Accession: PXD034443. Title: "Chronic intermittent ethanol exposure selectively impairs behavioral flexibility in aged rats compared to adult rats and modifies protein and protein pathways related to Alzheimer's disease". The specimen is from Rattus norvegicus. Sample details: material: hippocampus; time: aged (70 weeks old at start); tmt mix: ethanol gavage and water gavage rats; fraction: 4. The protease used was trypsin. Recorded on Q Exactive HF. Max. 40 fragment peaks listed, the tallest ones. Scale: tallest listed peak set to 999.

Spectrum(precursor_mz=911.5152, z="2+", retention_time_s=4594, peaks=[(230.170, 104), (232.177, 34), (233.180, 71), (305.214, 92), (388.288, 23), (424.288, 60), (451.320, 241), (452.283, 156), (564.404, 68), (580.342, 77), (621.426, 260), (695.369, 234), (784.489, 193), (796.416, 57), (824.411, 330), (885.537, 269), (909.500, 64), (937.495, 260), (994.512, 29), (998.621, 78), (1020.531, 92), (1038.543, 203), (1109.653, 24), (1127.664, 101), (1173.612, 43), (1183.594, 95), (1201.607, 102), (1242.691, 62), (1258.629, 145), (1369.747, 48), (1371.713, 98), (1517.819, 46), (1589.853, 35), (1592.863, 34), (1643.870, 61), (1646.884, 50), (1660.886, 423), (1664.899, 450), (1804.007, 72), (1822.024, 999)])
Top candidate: [TMTpro]-FQDEITYGLK[TMTpro]
Confidence in the match: 0.99
Formula: C72[13C]14H134N14[15N]4O24 | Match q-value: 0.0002 | Source protein: Protein bassoon (Bsn, O88778) | Taxon: Rattus norvegicus | Neutral mass: 1821.016 Da | Order not fixed by the main ion series: none
Marked peaks:
305.214: cleaved tag
424.288: a1
451.320: y1
452.283: b1
564.404: y2
580.342: b2
621.426: y3
695.369: b3
784.489: y4
796.416: a4
824.411: b4
885.537: y5
909.500: a5
937.495: b5
998.621: y6
1020.531: b6-H2O
1038.543: b6
1109.653: y7-H2O
1127.664: y7
1173.612: a7
1183.594: b7-H2O
1201.607: b7
1242.691: y8
1258.629: b8
1371.713: b9
1822.024: precursor